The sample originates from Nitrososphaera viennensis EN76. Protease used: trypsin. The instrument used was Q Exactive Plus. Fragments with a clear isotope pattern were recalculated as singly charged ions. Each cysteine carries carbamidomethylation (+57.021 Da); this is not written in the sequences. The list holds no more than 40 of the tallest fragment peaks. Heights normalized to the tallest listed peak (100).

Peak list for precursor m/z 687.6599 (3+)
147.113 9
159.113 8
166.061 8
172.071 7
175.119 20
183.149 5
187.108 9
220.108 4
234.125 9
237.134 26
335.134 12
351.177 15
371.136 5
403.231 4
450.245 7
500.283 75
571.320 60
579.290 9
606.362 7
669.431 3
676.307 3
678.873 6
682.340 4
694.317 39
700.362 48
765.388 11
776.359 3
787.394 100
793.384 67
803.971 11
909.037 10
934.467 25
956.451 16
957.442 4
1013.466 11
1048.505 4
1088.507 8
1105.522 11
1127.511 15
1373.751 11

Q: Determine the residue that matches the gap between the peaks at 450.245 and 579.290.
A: A residue mass of 129.043, that of glutamate (E), matches the observed gap of 129.045.

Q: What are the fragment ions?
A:
y1 175.119
y3 403.231
y4 500.283
y5 571.320
y6 700.362
y7 787.394
y8 934.467
y9 1048.505
y10 1105.522
b2 237.134
b3 351.177
b4 450.245
b5 579.290
b6 694.317
b7 793.384
b8 956.451
b9 1013.466
b10 1127.511
y10-NH3 1088.507
b6-H2O 676.307
b7-NH3 776.359
a7 765.388
int(GN) 172.071
int(YGN) 335.134

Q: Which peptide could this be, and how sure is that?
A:
  VHNVEDVYGNFSEAPVER [confident, 99%]

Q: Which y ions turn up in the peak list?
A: y1, y3, y4, y5, y6, y7, y8, y9 and y10.

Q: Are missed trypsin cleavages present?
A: Zero missed sites.